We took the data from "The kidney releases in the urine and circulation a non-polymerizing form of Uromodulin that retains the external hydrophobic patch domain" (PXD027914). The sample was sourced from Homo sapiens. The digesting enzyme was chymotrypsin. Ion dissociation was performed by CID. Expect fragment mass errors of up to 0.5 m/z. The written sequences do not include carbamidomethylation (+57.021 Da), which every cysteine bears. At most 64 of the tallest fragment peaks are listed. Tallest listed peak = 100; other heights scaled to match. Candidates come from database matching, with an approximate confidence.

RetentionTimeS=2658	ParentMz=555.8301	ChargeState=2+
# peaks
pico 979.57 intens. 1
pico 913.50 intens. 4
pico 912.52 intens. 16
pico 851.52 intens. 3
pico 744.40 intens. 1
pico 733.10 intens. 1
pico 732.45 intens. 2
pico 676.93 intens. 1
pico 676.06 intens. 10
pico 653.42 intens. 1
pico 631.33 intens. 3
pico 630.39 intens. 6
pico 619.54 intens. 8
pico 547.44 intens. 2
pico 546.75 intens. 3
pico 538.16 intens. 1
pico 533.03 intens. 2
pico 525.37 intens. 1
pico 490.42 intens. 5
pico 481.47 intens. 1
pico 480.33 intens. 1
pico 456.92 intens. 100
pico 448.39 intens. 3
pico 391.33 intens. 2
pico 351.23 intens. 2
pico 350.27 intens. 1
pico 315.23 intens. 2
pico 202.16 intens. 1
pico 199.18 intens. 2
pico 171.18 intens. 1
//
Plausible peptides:
* VVPALNEKQL (prob. 0.99)
PTMs: none; Mass error: +1.1 ppm; Intensity explained: 73%; Backbone bonds with an ion: 4 of 9; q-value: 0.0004; Protein: Carboxypeptidase N subunit 2 (CPN2, P22792); Organism: Homo sapiens; Cleavage: one end was not made by the enzyme
Peak labels:
mz,ion
912.52,y8
456.92,y8 2+
199.18,b2
480.33,b5
851.52,b8
979.57,b9
490.42,b9 2+
171.18,a2
546.75,precursor-H2O 2+
913.50,y8 iso1